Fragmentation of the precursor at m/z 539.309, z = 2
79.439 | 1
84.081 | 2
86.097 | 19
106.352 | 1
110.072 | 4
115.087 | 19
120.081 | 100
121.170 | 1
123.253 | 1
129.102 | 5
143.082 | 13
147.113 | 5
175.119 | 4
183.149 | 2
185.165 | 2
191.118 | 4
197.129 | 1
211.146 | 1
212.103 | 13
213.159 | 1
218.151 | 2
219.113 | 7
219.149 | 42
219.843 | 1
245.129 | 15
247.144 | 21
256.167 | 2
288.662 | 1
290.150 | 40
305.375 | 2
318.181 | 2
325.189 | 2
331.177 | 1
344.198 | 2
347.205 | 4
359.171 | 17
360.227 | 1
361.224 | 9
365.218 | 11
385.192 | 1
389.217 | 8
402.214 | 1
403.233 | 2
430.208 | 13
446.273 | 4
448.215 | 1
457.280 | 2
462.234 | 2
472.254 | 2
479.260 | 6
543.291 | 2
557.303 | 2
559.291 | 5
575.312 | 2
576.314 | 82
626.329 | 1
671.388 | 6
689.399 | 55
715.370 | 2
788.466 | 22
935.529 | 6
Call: AAFVLPNFAK 99%
Chemical formula: C53H80N12O12
Monoisotopic mass: 1076.6019 Da
Bonds covered: 8 of 9
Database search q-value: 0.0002
Organism: Verticillium dahliae
Measured neutral mass: 1076.603 Da
Order not shown by the fragments: none
Fragment assignments:
84.081: imm K-NH3
86.097: imm L/I
115.087: a2
120.081: imm F
129.102: y1-H2O
143.082: b2
147.113: y1
183.149: internal LP-CO
185.165: internal VL-CO
191.118: internal AF-CO
211.146: internal LP
212.103: internal PN
213.159: internal VL
218.151: y2
219.113: internal AF
219.149: internal FV-CO
247.144: internal FV
288.662: y5++
290.150: b3
318.181: internal AFV
325.189: internal LPN
359.171: internal PNF
360.227: internal FVL
361.224: a4
365.218: y3
389.217: b4
430.208: internal PNFA
457.280: internal FVLP
462.234: y4-NH3
472.254: internal LPNF
479.260: y4
559.291: y5-NH3
576.314: y5
689.399: y6
788.466: y7
935.529: y8

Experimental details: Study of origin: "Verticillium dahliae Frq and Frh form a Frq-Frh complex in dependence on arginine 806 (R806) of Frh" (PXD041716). Source organism: Verticillium dahliae JR2. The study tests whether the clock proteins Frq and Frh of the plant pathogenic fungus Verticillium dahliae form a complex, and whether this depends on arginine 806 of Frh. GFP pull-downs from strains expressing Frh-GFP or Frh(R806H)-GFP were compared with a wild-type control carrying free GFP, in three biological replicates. Recorded for this sample: strain: JR2; material: mycelium; medium: simulated xylem medium; time: 2 days; extract: GFP pull-down eluate. Protein digestion was performed with trypsin. Data acquired on Q Exactive HF. Note that fragments of known charge are reported as if singly charged.